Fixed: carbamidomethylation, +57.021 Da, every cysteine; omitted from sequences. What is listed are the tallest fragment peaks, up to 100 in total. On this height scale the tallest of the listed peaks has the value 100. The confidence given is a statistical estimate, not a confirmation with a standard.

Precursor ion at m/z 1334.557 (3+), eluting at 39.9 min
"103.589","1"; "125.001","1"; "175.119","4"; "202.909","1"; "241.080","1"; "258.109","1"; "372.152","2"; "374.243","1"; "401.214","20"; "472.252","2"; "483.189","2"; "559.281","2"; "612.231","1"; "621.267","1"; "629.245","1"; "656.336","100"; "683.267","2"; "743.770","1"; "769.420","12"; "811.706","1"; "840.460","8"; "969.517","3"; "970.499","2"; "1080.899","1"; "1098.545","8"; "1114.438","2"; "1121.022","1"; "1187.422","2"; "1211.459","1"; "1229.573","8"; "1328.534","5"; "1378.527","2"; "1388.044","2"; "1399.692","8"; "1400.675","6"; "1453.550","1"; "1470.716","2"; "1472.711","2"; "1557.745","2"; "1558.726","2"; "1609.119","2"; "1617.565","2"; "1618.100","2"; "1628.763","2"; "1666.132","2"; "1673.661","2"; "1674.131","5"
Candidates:
#1 QENQEAEREGGM[Oxidation]SCSCSSGSGEASAGLMEEALPSAPER (0.90)
Elemental formula: C154H249N49O68S4
Backbone bonds with an ion: 16 of 37
Organism: Homo sapiens
Order taken from the database: Q1-E2, Q4-E5, A6-E22, G26-L27, P36-E37
Labelled peaks:
175.119 → y1
241.080 → b2-NH3
258.109 → b2
372.152 → b3
401.214 → y3
472.252 → y4
483.189 → b4-NH3
559.281 → y5
612.231 → b5-NH3
629.245 → b5
656.336 → y6
683.267 → b6-NH3
769.420 → y7
840.460 → y8
1098.545 → y10
1187.422 → b22 2+
1229.573 → y11
1328.534 → prec-H2O 3+
1378.527 → b27-NH3 2+
1399.692 → y13
1470.716 → y14
1557.745 → y15
1673.661 → b32 2+

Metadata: The biological source of the sample is Homo sapiens. Sample conditions: strain: HEK293T; medium: DMEM with 10% fetal calf serum and 2 mM glutamine; method: Q Exactive, HCD, label-free. The peptides result from digestion with trypsin. Spectra were acquired by HCD fragmentation.